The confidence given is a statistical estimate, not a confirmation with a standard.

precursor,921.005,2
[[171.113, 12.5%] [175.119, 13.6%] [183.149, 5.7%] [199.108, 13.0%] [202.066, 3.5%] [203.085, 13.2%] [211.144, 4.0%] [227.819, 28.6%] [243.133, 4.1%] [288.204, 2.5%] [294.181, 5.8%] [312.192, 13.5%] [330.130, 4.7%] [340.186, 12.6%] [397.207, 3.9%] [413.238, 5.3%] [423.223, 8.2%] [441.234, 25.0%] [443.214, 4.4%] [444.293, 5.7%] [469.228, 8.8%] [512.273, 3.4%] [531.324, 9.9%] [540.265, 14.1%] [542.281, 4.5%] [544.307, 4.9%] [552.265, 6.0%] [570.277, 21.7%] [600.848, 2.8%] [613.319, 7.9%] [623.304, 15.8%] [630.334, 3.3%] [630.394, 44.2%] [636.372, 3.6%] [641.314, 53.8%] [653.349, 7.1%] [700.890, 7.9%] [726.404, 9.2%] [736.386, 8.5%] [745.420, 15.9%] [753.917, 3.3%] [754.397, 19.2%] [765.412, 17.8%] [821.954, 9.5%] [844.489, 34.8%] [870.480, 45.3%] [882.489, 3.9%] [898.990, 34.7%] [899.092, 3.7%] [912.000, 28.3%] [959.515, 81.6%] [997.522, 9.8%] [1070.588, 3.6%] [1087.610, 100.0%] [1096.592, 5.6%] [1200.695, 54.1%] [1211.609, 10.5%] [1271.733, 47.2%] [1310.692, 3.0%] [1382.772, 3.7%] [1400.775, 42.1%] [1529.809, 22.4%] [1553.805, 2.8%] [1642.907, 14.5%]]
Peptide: TPLEEAIKDVDVSGVLR (0.99)
PTMs: none | Elemental formula: C80H137N21O28 | Bonds covered: 15 of 16 | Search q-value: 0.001 | Source protein: Major outer membrane protein (porA, P80672) | Residues: 23-39 | Species: Campylobacter jejuni | Stretches of unproven order: G14-V15
Peaks accounted for: 1087.610 (y10); 959.515 (y9); 1200.695 (y11); 641.314 (b6); 1271.733 (y12); 870.480 (y16++); 630.394 (y6); 1400.775 (y13); 844.489 (y8); 912.000 (p-H2O++); 441.234 (b4); 1529.809 (y14); 570.277 (b5); 754.397 (b7); 765.412 (y14++); 745.420 (y7); 623.304 (b6-H2O); 1642.907 (y15); 540.265 (internal PLEEA); 175.119 (y1); 312.192 (b3); 199.108 (b2); 340.186 (internal PLE); 171.113 (a2); 1211.609 (b11); 531.324 (y5); 997.522 (b9); 821.954 (y15++); 726.404 (a7); 469.228 (internal PLEE); 736.386 (b7-H2O); 423.223 (b4-H2O); 700.890 (y13++); 613.319 (a6); 653.349 (internal PLEEAI); 552.265 (b5-H2O); 294.181 (b3-H2O); 183.149 (internal PL-CO); 444.293 (y4); 1096.592 (b10); 413.238 (a4); 544.307 (y10++); 330.130 (internal EEA); 542.281 (a5); 443.214 (internal LEEA); 243.133 (internal LE); 211.144 (internal PL); 882.489 (b8); 1382.772 (y13-H2O); 1070.588 (y10-NH3); 636.372 (y12++); 1310.692 (b12); 600.848 (y11++); 1553.805 (b15); 288.204 (y2)

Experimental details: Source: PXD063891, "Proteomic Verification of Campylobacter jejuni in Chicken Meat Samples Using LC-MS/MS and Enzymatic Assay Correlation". Derived from Campylobacter jejuni. Bacterial colonies isolated from retail chicken meat, screened with a chromogenic hippuricase assay for Campylobacter jejuni, were analysed by shotgun proteomics to verify species identity. Isolates with both positive and negative enzymatic results were included. Recorded for this sample: material: bacterial colonies isolated from retail chicken meat; medium: selective agar, microaerobic, 37 °C; extract: whole-cell lysate, in-gel trypsin digest. The peptides come from proteins digested with trypsin. MS/MS acquired on Orbitrap Exploris 240.